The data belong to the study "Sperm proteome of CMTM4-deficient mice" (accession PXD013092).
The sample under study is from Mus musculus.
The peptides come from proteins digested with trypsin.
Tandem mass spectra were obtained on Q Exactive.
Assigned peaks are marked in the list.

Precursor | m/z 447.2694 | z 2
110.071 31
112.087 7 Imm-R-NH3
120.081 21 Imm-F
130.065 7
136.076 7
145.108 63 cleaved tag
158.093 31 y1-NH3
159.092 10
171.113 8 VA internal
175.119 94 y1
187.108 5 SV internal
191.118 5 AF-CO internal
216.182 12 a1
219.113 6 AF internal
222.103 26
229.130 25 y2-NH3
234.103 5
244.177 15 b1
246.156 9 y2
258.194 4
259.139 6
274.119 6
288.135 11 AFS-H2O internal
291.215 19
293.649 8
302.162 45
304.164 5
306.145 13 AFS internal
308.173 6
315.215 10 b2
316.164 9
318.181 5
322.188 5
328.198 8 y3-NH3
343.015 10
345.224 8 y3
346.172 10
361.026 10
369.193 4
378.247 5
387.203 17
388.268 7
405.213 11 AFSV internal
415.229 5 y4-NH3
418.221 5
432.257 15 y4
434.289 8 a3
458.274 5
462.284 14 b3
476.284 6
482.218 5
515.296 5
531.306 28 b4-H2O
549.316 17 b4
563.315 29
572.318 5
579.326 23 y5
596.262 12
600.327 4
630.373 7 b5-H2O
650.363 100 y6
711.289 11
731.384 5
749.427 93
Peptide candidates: {"[+144.1021]-VAFSVAR": "99%"}
Mods: an iTRAQ 4-plex tag on the N-terminus; Calculated mass: 892.5252 Da; Mass error: -1.1 ppm; Share of listed intensity explained: 56%; Species: Mus musculus; Order not fixed by the main ion series: none